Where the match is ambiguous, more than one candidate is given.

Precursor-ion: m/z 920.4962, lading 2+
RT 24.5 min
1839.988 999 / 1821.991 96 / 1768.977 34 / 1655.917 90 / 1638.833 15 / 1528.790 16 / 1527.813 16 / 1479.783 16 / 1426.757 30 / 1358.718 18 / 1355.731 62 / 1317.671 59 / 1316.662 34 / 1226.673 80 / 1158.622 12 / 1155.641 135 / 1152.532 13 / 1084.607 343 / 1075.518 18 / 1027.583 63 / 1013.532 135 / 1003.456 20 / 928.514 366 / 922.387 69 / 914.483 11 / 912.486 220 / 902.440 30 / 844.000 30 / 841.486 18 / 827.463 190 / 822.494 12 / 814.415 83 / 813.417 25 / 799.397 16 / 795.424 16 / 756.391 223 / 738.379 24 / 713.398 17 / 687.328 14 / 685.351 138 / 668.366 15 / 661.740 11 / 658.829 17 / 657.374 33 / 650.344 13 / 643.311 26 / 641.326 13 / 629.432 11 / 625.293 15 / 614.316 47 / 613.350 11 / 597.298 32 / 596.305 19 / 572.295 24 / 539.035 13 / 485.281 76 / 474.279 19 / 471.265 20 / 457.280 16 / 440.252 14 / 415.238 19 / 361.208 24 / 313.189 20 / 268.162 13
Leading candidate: IAQTAEAAGVTPQQLVDK - 99%
Modified residues: none
Chemical formula: C79H134N22O28
Error: +2.2 ppm
Fragment annotation: 361.208 [y3]; 827.463 [y7]; 928.514 [y8]; 1027.583 [y9]; 1084.607 [y10]; 1155.641 [y11]; 1226.673 [y12]; 1355.731 [y13]; 1426.757 [y14]; 1527.813 [y15]; 313.189 [b3]; 485.281 [b5]; 614.316 [b6]; 685.351 [b7]; 756.391 [b8]; 813.417 [b9]; 912.486 [b10]; 1013.532 [b11]; 1479.783 [b15]; 1638.833 [y16-NH3]; 596.305 [b6-H2O]; 597.298 [b6-NH3]; 738.379 [b8-H2O]; 457.280 [a5]; 1839.988 [precursor]

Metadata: Biological source: Phytophthora nicotianae. Recorded for this sample: material: zoospore flagella membrane fraction; time: zoospore stage; medium: V8 liquid medium, then 2% water agar for 7 days, zoospores released in water; extract: membrane-enriched (Mem-PER), SDS-PAGE gel band in-gel tryptic digest. The proteins had been digested by trypsin. Instrument of acquisition: timsTOF Pro.